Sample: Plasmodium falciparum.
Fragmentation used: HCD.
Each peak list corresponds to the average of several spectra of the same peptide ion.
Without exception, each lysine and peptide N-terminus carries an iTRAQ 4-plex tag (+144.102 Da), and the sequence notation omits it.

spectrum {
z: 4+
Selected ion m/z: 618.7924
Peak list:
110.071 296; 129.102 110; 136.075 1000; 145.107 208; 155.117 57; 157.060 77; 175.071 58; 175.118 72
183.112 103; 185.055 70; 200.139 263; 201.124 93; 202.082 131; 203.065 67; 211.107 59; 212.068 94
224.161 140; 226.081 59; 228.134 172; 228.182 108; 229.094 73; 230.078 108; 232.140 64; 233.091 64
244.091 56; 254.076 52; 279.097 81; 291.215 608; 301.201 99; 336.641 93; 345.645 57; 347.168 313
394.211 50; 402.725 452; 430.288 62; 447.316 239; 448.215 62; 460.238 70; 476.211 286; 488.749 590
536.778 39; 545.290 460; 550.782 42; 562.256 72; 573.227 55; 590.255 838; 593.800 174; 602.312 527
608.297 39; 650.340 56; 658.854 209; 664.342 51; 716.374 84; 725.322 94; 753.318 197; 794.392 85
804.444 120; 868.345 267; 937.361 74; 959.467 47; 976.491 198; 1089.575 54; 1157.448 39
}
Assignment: SDENYDSSNLNLGDNQDRK (99%)
Modified residues: only the fixed ones
Elemental formula: C94[13C]6H158N30[15N]2O41
Intensity explained: 84%
Peak identities:
ion	m/z
y1	291.215
y2	447.316
y2(2+)	224.161
y5	804.444
y5(2+)	402.725
y6(2+)	460.238
y7	976.491
y7(2+)	488.749
y8	1089.575
y8(2+)	545.290
y9(2+)	602.312
y10(2+)	658.854
b1	232.140
b2	347.168
b3	476.211
b4	590.255
b5	753.318
b6	868.345
y2-NH3	430.288
y5-NH3(2+)	394.211
y7-NH3	959.467
y8-NH3(2+)	536.778
y9-NH3(2+)	593.800
y10-NH3(2+)	650.340
y13-NH3(2+)	794.392
b4-NH3	573.227
b7-H2O	937.361
a3	448.215
a4	562.256
a5	725.322
int. SS-H2O	157.060
int. SS	175.071
int. DS-H2O	185.055
int. NL-CO	200.139
int. SN	202.082
int. DS	203.065
int. EN-H2O	226.081
int. NL	228.134
int. DN	230.078
int. EN	244.091
int. YD	279.097
imm(Y)	136.075
intact tag	145.107